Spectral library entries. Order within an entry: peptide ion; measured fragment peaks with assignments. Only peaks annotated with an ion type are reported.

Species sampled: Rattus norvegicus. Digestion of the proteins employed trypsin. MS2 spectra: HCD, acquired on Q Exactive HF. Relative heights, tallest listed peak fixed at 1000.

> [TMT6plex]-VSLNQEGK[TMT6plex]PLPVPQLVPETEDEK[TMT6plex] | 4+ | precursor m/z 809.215
(101.072, 26)[imm(Q)] (169.134, 60)[int PV-CO] (183.150, 27)[int PL-CO] (197.129, 30)[int PV] (198.124, 44)[int PQ-CO] (199.108, 72)[int PE-CO] (211.145, 22)[int PL] (226.119, 422)[int PQ]
(227.103, 106)[int PE] (230.171, 145)[tag ion] (328.150, 40)[int PET] (329.240, 36)[b1+] (339.203, 286)[int PQL] (376.276, 228)[y1+] (407.265, 35)[int PLPV] (422.240, 43)[int PVPQ]
(438.272, 84)[int VPQL] (505.319, 156)[y2+] (529.360, 20)[b3+] (529.765, 55)[y7-H2O++] (535.328, 23)[int PVPQL] (538.770, 307)[y7++] (572.221, 21)[int PETED] (588.301, 33)[y8++]
(620.348, 130)[y3+] (643.405, 31)[b4+] (657.895, 272)[b8++] (762.963, 379)[b10++] (850.437, 156)[y5+] (852.502, 26)[b12-NH3++] (861.023, 1000)[b12++] (900.497, 36)[b6+]
(973.581, 246)[b14++] (979.479, 46)[y6+] (1030.124, 105)[b15++] (1058.516, 40)[y7-H2O+] (1076.533, 777)[y7+] (1175.603, 31)[y8+] (1524.926, 23)[b10+]
Confidence: near certain